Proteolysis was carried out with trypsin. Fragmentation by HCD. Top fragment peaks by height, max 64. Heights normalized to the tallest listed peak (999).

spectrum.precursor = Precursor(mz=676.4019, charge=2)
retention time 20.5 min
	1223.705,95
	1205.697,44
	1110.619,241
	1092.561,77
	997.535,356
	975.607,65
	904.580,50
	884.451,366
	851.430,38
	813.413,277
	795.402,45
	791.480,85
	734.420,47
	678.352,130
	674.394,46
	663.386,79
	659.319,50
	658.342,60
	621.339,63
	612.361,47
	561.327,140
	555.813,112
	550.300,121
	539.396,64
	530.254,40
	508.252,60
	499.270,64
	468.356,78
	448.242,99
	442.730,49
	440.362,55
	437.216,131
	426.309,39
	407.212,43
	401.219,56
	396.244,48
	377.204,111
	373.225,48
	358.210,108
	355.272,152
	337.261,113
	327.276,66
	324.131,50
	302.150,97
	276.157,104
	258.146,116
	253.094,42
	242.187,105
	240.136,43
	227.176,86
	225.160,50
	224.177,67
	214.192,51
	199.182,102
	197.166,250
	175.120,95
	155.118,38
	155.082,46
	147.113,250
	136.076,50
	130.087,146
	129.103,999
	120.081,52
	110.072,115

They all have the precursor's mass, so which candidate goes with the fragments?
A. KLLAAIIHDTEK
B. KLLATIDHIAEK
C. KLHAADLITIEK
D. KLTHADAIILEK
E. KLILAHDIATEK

The peptide is KLILAHDIATEK (E). Matches among the b and y ions: 14 for A, 12 for B, 8 for C, 8 for D and 23 for E.

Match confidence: secure
Annotation: 147.113 (y1), 276.157 (y2), 377.204 (y3), 448.242 (y4), 561.327 (y5), 813.413 (y7), 407.212 (y7^2+), 884.451 (y8), 442.730 (y8^2+), 997.535 (y9), 499.270 (y9^2+), 1110.619 (y10), 555.813 (y10^2+), 1223.705 (y11), 612.361 (y11^2+), 242.187 (b2), 355.272 (b3), 468.356 (b4), 539.396 (b5), 791.480 (b7), 396.244 (b7^2+), 975.607 (b9), 1205.697 (b11), 129.103 (y1-18), 130.087 (y1-17), 258.146 (y2-18), 658.342 (y6-18), 795.402 (y7-18), 224.177 (b2-18), 225.160 (b2-17), 337.261 (b3-18), 214.192 (a2), 327.276 (a3), 440.362 (a4), 199.182 (int LI-28), 227.176 (int LI), 253.094 (int HD), 324.131 (int AHD), 437.216 (int LAHD), 110.072 (Imm-H)